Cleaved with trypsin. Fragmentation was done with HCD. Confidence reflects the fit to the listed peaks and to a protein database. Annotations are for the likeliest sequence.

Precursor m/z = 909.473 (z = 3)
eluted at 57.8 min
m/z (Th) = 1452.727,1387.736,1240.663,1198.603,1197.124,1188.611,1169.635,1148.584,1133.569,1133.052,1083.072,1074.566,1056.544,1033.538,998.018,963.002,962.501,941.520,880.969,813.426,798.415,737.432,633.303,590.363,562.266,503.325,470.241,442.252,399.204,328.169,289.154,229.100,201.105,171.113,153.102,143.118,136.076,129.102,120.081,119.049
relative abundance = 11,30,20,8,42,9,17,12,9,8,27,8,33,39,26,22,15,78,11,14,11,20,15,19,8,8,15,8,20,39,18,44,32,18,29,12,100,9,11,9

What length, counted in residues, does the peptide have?
25 residues in total.

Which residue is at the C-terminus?
K, that is, lysine.

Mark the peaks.
120.081 [immonium F], 129.102 [y1-H2O], 136.076 [immonium Y], 143.118 [a2], 153.102 [b2-H2O], 171.113 [b2], 201.105 [internal-PM-CO], 229.100 [internal-PM], 328.169 [internal-PMV], 399.204 [internal-PMVA], 470.241 [internal-PMVAA], 503.325 [y4], 562.266 [b5], 590.363 [y5], 633.303 [internal-PMVAAY], 737.432 [y6], 798.415 [y22^3], 880.969 [y16^2], 941.520 [y8], 962.501 [y17^2], 963.002 [y17^2 M+1], 998.018 [y18^2], 1033.538 [y19^2], 1056.544 [y9], 1074.566 [y20-NH3^2], 1083.072 [y20^2], 1148.584 [y21^2], 1169.635 [y10], 1188.611 [y22-NH3^2], 1197.124 [y22^2], 1240.663 [y11], 1387.736 [y12]

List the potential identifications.
VAYPMVAAYSASKFALDGFFSSIRK (confidence 0.99)